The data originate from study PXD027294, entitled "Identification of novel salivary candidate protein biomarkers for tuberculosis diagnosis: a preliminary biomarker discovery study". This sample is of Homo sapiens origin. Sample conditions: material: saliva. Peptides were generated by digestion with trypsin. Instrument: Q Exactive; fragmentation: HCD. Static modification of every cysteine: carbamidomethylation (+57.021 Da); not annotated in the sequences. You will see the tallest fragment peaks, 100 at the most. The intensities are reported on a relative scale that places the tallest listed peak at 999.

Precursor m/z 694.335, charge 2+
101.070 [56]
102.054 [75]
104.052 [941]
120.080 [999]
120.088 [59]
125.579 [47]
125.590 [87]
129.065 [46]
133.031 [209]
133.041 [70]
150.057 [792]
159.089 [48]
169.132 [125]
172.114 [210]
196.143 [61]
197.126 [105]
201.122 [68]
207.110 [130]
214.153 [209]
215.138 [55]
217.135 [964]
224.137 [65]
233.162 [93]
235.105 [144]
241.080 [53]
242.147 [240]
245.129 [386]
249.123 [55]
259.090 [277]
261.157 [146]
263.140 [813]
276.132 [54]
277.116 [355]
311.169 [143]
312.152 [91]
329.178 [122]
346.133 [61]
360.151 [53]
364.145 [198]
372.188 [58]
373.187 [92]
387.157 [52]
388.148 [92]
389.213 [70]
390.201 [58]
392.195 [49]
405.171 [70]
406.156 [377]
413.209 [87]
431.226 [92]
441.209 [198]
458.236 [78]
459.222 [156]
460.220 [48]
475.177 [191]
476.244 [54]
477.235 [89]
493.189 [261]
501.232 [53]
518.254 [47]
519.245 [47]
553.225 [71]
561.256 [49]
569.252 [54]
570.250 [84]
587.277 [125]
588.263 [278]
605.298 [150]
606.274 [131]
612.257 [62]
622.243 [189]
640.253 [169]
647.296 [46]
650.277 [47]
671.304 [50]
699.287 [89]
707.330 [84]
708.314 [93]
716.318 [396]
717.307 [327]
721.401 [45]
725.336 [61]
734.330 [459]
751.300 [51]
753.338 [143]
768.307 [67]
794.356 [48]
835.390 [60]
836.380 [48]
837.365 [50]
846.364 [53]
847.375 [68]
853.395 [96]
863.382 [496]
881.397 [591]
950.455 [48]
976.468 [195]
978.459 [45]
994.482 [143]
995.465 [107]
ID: QLSFEEFIMLM
P(correct): 99%
Elemental formula: C64H98N12O18S2 | Monoisotopic mass: 1386.6563 Da | Cleavages seen: 8 of 10 | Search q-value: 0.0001 | Measured neutral mass: 1386.655 Da | Order not fixed by the main ion series: Q1-L2
Annotated peaks: y1+ 150.06 | y2+ 263.14 | b2+ 242.15 | b3+ 329.18 | b4+ 476.24 | b6+ 734.33 | b7+ 881.40 | b8+ 994.48 | y2-H2O+ 245.13 | b2-H2O+ 224.14 | b3-H2O+ 311.17 | b3-NH3+ 312.15 | b4-H2O+ 458.24 | b4-NH3+ 459.22 | b5-H2O+ 587.28 | b5-NH3+ 588.26 | b6-H2O+ 716.32 | b6-NH3+ 717.31 | b7-H2O+ 863.38 | b8-H2O+ 976.47 | a1+ 101.07 | a2+ 214.15 | a7+ 853.40 | LS internal 201.12 | SF-CO internal 207.11 | FI-CO internal 233.16 | SF internal 235.11 | EE-H2O internal 241.08 | FE-CO internal 249.12 | EE internal 259.09 | FI internal 261.16 | FE internal 277.12 | SFE internal 364.15 | EFI-H2O internal 372.19 | FEE-H2O internal 388.15 | EFI internal 390.20 | FIM internal 392.20 | FEE internal 406.16 | SFEE internal 493.19 | FEEF internal 553.23 | imm(E) 102.05 | imm(M) 104.05 | imm(F) 120.08